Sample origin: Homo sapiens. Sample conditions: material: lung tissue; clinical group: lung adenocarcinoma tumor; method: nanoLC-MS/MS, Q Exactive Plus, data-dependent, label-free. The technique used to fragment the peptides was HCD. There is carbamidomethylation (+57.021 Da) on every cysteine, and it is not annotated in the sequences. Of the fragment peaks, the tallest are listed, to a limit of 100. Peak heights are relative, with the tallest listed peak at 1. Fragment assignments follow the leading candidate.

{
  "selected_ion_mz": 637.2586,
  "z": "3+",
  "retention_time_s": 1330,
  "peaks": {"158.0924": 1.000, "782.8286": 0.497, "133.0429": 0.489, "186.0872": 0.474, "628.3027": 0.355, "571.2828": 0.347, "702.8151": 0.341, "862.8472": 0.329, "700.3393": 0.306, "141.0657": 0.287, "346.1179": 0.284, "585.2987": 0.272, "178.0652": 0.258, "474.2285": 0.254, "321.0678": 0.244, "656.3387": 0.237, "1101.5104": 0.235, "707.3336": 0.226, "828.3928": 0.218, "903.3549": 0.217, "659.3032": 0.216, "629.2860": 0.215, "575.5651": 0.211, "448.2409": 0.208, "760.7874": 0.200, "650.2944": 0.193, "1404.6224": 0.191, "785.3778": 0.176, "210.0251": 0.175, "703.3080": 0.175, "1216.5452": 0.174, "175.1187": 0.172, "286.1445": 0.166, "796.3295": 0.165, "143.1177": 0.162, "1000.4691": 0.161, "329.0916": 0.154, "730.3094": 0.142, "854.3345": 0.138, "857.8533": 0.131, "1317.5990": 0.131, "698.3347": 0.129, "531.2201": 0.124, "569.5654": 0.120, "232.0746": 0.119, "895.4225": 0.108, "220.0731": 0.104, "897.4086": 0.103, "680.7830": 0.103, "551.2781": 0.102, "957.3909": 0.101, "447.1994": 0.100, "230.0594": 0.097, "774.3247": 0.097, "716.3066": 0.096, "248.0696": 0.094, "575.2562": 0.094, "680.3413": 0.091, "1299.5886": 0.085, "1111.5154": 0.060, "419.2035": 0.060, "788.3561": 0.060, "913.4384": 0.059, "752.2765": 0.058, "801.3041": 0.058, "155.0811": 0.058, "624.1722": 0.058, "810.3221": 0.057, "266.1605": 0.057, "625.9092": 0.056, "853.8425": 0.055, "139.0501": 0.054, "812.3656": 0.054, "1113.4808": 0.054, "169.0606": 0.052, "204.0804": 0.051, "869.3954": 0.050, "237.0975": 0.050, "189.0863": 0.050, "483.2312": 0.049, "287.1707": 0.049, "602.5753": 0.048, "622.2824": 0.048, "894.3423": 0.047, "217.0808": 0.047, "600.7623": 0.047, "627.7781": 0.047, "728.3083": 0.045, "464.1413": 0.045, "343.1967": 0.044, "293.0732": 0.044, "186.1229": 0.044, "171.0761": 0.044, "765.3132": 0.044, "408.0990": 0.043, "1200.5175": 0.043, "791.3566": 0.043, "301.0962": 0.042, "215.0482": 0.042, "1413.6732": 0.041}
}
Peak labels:
448.2409  y4
585.2987  y5
656.3387  y6
785.3778  y7
913.4384  y8
1000.4691  y9
1101.5104  y10
1216.5452  y11
1317.5990  y12
659.3032  y12 2+
1404.6224  y13
702.8151  y13 2+
782.8286  y14 2+
862.8472  y15 2+
575.5651  y15 3+
186.0872  b2
346.1179  b3
895.4225  y8-H2O
1299.5886  y12-H2O
650.2944  y12-H2O 2+
774.3247  y14-NH3 2+
853.8425  y15-H2O 2+
854.3345  y15-NH3 2+
169.0606  b2-NH3
329.0916  b3-NH3
158.0924  a2
171.0761  ST-H2O internal
189.0863  ST internal
204.0804  AC-CO internal
217.0808  TN[+0.9840] internal
220.0731  CS-CO internal
230.0594  CS-H2O internal
232.0746  AC internal
248.0696  CS internal
266.1605  HK internal
293.0732  CC-CO internal
321.0678  CC internal
343.1967  KDV internal
408.0990  CCS internal
464.1413  CSTN[+0.9840] internal
133.0429  immonium C(cam)
Candidate sequences:
#1 NACCSTN[+0.9840]TSQEAHKDVS	very strong, 99%
Modified residues: deamidation on N7
Calculated monoisotopic mass: 1908.7578 Da
Share of listed intensity explained: 53%
Bonds covered: 12 of 16
Source protein: Folate receptor alpha (FOLR1, P15328)
Protein's organism: Homo sapiens
Precursor neutral mass: 1908.754 Da